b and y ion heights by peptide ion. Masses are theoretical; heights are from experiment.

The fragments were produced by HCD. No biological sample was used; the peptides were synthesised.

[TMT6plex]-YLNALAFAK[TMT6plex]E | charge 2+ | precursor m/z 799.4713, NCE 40
393.234 <1000> b(1); 505.318 <340> y(2); 506.318 <480> b(2); 576.355 <410> y(3)
620.361 <650> b(3); 691.398 <930> b(4); 723.424 <370> y(4); 794.461 <300> y(5)
804.482 <720> b(5); 875.519 <580> b(6); 907.545 <230> y(6); 1022.587 <210> b(7)
1092.625 <150> y(8)

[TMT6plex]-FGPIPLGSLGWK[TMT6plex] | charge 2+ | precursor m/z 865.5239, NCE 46
376.276 <510> y(1); 377.239 <670> b(1); 434.260 <1000> b(2); 531.313 <280> b(3)
562.355 <220> y(2); 619.377 <400> y(3); 644.397 <440> b(4); 732.461 <110> y(4)
741.450 <20> b(5); 819.493 <70> y(5); 854.534 <40> b(6); 876.514 <150> y(6)
911.555 <40> b(7); 989.598 <40> y(7); 998.587 <40> b(8); 1086.651 <150> y(8)
1168.693 <10> b(10)

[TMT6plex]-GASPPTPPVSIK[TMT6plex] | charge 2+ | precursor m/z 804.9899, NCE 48
287.192 <850> b(1); 358.229 <1000> b(2); 376.276 <660> y(1); 435.287 <90> y(6)++
445.261 <870> b(3); 489.360 <170> y(2); 542.314 <50> b(4); 576.392 <370> y(3)
639.366 <10> b(5); 675.460 <70> y(4); 740.414 <60> b(6); 772.513 <170> y(5)
869.566 <150> y(6)

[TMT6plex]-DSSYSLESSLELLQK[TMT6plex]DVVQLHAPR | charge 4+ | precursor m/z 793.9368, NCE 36
175.119 <92> y(1); 240.638 <39> y(4)++; 272.172 <158> y(2); 343.209 <158> y(3)
345.197 <66> b(1); 410.743 <26> y(7)++; 432.229 <53> b(2); 460.277 <26> y(8)++
480.268 <224> y(4); 519.261 <211> b(3); 582.691 <26> y(13)+++; 593.352 <158> y(5)
682.325 <408> b(4); 696.420 <263> y(10)++; 721.410 <276> y(6); 760.449 <619> y(11)++
769.357 <1000> b(5); 816.991 <697> y(12)++; 820.479 <303> y(7); 873.533 <658> y(13)++
882.441 <513> b(6); 885.495 <39> y(21)+++; 919.547 <197> y(8); 938.054 <829> y(14)++
994.596 <408> y(15)++; 1011.483 <342> b(7); 1034.574 <224> y(9); 1038.112 <368> y(16)++
1081.628 <605> y(17)++; 1098.515 <158> b(8); 1127.596 <92> b(16)++; 1146.150 <276> y(18)++
1185.547 <171> b(9); 1202.692 <53> y(19)++; 1298.631 <39> b(10); 1427.674 <92> b(11)

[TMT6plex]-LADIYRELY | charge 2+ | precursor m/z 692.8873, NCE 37
182.081 <90> y(1); 295.165 <60> y(2); 343.254 <180> b(1); 414.291 <130> b(2)
481.287 <230> b(6)++; 529.318 <1000> b(3); 545.808 <210> b(7)++; 580.309 <70> y(4)
602.350 <100> b(8)++; 642.402 <570> b(4); 743.372 <100> y(5); 805.466 <250> b(5)
856.456 <890> y(6); 971.483 <140> y(7); 1042.520 <370> y(8)

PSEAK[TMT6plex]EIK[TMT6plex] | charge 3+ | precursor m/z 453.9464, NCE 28
185.092 <140> b(2); 314.135 <70> b(3); 371.718 <310> b(5)++; 376.276 <340> y(1)
385.172 <50> b(4); 436.240 <230> b(6)++; 488.334 <250> y(4)++; 489.360 <150> y(2)
492.782 <110> b(7)++; 523.852 <400> y(5)++; 588.374 <520> y(6)++; 618.402 <170> y(3)
631.890 <1000> y(7)++

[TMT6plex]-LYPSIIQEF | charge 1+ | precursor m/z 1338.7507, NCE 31
166.086 <20> y(1); 343.254 <570> b(1); 423.187 <40> y(3); 506.318 <1000> b(2)
603.370 <40> b(3); 690.402 <450> b(4); 803.486 <690> b(5); 833.440 <150> y(7)
916.570 <530> b(6); 996.504 <110> y(8); 1044.629 <310> b(7); 1173.672 <280> b(8)

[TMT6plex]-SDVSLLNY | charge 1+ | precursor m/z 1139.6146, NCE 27
317.202 <40> b(1); 432.229 <320> b(2); 531.298 <320> b(3); 618.330 <390> b(4)
731.414 <810> b(5); 844.498 <1000> b(6); 958.541 <550> b(7)

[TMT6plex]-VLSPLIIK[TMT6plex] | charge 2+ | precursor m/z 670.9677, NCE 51
329.239 <1000> b(1); 376.276 <370> y(1); 442.323 <440> b(2); 489.360 <200> y(2)
529.355 <330> b(3); 602.444 <70> y(3); 626.407 <30> b(4); 715.528 <20> y(4)
739.492 <90> b(5); 812.581 <30> y(5); 852.576 <10> b(6)

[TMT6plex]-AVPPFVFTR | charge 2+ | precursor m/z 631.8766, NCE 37
175.119 <260> y(1); 276.167 <40> y(2); 301.207 <810> b(1); 383.716 <30> y(6)++
400.276 <900> b(2); 423.235 <40> y(3); 432.242 <80> y(7)++; 497.328 <30> b(3)
522.303 <40> y(4); 669.372 <30> y(5); 741.450 <330> b(5); 766.425 <130> y(6)
840.518 <180> b(6); 863.477 <1000> y(7); 962.546 <210> y(8); 987.586 <40> b(7)

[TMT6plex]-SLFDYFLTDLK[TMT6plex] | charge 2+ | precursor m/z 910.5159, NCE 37
317.202 <380> b(1); 376.276 <380> y(1); 430.286 <330> b(2); 489.360 <880> y(2)
577.355 <180> b(3); 604.387 <180> y(3); 692.382 <1000> b(4); 705.434 <270> y(4)
818.518 <200> y(5); 855.445 <330> b(5); 965.587 <160> y(6); 1002.513 <310> b(6)
1115.597 <150> b(7); 1128.650 <250> y(7); 1216.645 <50> b(8); 1243.677 <100> y(8)
1331.672 <250> b(9); 1390.746 <80> y(9); 1444.756 <40> b(10); 1503.830 <40> y(10)

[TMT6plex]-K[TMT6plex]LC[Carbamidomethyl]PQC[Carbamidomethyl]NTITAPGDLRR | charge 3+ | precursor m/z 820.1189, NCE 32
175.119 <750> y(1); 222.656 <125> y(3)++; 357.206 <125> y(6)++; 430.775 <125> b(3)++
444.304 <500> y(3); 543.331 <250> b(5)++; 623.346 <125> b(6)++; 680.367 <375> b(7)++
713.405 <250> y(6); 730.891 <500> b(8)++; 784.442 <125> y(7); 787.433 <1000> b(9)++
837.957 <250> b(10)++; 873.476 <250> b(11)++; 885.490 <125> y(8); 1008.026 <250> b(14)++
1142.619 <375> b(16)++